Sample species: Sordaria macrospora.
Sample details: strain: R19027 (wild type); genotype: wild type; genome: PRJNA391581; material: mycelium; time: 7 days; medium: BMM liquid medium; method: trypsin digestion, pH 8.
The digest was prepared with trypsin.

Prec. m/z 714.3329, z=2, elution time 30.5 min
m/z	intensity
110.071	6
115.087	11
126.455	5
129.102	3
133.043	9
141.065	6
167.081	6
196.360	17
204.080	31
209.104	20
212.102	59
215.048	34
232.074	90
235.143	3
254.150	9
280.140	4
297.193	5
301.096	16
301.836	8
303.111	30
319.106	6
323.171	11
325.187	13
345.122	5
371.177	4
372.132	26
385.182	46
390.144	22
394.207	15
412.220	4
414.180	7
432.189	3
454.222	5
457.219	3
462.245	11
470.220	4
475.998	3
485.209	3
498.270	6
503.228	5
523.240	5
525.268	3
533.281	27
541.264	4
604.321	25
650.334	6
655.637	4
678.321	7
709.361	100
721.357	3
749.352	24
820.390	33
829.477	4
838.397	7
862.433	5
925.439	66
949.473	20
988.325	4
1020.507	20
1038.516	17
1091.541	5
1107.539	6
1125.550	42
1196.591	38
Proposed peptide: AC[Carbamidomethyl]ASLSEPNIHAAS 0.99
PTMs: carbamidomethylation on C2
Calculated mass: 1426.6511 Da
Mass error: +0.1 ppm
Matched intensity: 75%
Backbone bonds with an ion: 8 of 13
Protein: histidine kinase (SMACR_00616, A0A8S8ZHC5)
Organism: Sordaria macrospora
Measured neutral mass: 1426.651 Da
Explained peaks:
ion	m/z
immonium H	110.071
immonium C(cam)	133.043
a2	204.080
int HA	209.104
int PN	212.102
b2	232.074
int HAA	280.140
int C[Carbamidomethyl]AS-18	301.096
b3	303.111
int C[Carbamidomethyl]AS	319.106
int PNI	325.187
b4-18	372.132
y4	385.182
b4	390.144
int C[Carbamidomethyl]ASL	432.189
y9-18^2+	454.222
int PNIH	462.245
y5	498.270
b5	503.228
int PNIHA	533.281
int PNIHAA	604.321
y7	709.361
y8-18	820.390
y8	838.397
y9	925.439
y10-18	1020.507
y10	1038.516
y11-18	1107.539
y11	1125.550
y12	1196.591